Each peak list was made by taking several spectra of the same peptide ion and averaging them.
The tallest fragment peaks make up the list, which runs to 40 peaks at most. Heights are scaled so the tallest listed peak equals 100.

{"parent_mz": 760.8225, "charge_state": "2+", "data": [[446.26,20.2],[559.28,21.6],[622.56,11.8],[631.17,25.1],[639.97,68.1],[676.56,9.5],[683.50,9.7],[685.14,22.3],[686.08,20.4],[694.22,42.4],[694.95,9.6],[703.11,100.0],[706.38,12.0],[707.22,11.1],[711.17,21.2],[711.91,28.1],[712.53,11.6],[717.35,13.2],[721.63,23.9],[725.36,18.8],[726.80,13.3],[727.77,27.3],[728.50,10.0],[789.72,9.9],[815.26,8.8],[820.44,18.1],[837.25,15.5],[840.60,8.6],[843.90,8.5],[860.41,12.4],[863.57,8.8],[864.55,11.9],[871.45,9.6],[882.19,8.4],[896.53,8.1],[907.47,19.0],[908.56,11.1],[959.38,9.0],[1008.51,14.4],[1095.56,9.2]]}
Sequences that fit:
* GSS(+79.97)NSTSNFIQNGK (prob. 65%)
* GS(+79.97)SNSTSNFIQNGK (prob. 25%)
* GSSNS(+79.97)TSNFIQNGK (prob. 5%)
Fragment assignments (first sequence): {"y4": 446.26, "y5": 559.28, "y12-H3PO4^2": 639.97, "y13-H3PO4^2": 683.50, "y6": 706.38, "prec-H3PO4^2": 711.91, "b8-H3PO4": 717.35, "b8": 815.26, "y7": 820.44, "y8": 907.47, "y8+i": 908.56, "y9": 1008.51, "y10": 1095.56}

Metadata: Taxon: Plasmodium falciparum. Spectra were acquired by CID fragmentation. MS2 resolution: low (0.5 m/z tolerance).